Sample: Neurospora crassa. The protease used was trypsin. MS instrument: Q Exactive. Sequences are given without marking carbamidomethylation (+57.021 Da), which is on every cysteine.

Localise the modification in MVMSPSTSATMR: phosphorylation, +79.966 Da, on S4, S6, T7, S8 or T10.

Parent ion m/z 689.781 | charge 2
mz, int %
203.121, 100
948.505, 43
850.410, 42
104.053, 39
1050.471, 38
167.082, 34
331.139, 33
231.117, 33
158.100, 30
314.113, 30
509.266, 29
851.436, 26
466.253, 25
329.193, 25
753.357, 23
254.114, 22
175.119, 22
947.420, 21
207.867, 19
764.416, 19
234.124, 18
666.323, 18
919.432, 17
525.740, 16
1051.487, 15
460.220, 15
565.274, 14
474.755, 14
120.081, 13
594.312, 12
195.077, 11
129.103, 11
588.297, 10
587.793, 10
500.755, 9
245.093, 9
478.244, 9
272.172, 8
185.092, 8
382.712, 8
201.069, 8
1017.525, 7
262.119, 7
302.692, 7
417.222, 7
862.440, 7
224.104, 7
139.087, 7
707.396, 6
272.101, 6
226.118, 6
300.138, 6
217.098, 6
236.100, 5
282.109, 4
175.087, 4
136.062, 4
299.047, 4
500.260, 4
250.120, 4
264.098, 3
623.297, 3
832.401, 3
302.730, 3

S4 is the site: MVMS[Phospho]PSTSATMR. A fit to y7 at 753.357 and y8 at 850.410 is obtained with S4 and not with S6. Putting the modification on S4 matches y6 at 666.323, y7 at 753.357 and y8 at 850.410; putting it on T7 does not. Placement on S4 fits y6 at 666.323, y7 at 753.357 and y8 at 850.410; placement on S8 does not.

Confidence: 0.99
Peak labels:
- 175.119: y1
- 478.244: y4
- 565.274: y5
- 666.323: y6
- 753.357: y7
- 850.410: y8
- 231.117: b2
- 832.401: y8-H2O
- 919.432: y9-H3PO4
- 460.220: y9-H3PO4++
- 1050.471: y10-H3PO4
- 525.740: y10-H3PO4++
- 203.121: a2
- 104.053: immonium M